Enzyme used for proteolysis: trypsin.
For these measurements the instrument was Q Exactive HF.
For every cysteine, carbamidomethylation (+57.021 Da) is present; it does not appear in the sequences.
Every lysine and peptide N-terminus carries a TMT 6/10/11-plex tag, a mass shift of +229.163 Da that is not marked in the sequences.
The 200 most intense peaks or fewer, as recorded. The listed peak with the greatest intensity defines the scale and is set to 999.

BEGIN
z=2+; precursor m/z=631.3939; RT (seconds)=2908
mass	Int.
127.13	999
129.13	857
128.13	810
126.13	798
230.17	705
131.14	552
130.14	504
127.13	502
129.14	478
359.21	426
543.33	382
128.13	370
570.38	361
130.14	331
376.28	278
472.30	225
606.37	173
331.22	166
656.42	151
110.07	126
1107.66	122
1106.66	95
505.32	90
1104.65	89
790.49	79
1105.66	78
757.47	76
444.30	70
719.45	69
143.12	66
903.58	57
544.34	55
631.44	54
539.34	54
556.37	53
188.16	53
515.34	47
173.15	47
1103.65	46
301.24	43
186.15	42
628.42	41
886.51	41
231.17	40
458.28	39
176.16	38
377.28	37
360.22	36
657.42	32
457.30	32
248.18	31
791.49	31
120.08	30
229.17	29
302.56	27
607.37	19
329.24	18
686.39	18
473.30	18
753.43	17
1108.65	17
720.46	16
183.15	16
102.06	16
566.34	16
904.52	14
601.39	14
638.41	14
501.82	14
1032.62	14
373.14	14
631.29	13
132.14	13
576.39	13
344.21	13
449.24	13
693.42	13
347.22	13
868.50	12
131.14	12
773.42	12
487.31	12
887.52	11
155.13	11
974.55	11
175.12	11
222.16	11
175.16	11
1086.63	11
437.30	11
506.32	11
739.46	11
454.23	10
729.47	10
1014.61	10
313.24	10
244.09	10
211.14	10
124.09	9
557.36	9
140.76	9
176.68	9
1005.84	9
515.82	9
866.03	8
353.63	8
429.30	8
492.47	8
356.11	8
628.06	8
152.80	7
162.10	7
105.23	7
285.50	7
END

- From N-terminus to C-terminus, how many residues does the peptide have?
  Length: 7 residues.

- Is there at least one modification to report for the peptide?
  None.

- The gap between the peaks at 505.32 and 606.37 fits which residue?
  Gap of 101.05 observed, consistent with residue mass 101.05 for threonine (T).

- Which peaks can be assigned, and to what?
  102.06 imm E
126.13 reporter
127.13 reporter
127.13 reporter
128.13 reporter
128.13 reporter
129.13 reporter
129.14 reporter
130.14 reporter
130.14 reporter
131.14 reporter
131.14 reporter
132.14 reporter iso1
230.17 whole tag
231.17 whole tag iso1
331.22 a1+
359.21 b1+
360.22 b1+ iso1
376.28 y1+
377.28 y1+ iso1
444.30 a2+
472.30 b2+
473.30 b2+ iso1
487.31 y2-H2O+
505.32 y2+
506.32 y2+ iso1
515.34 a3+
543.33 b3+
544.34 b3+ iso1
606.37 y3+
607.37 y3+ iso1
628.42 a4+
638.41 b4-H2O+
656.42 b4+
657.42 b4+ iso1
719.45 y4+
720.46 y4+ iso1
729.47 a5+
739.46 b5-H2O+
757.47 b5+
790.49 y5+
791.49 y5+ iso1
868.50 b6-H2O+
886.51 b6+
887.52 b6+ iso1
903.58 y6+

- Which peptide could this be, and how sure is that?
  ELALTEK, secure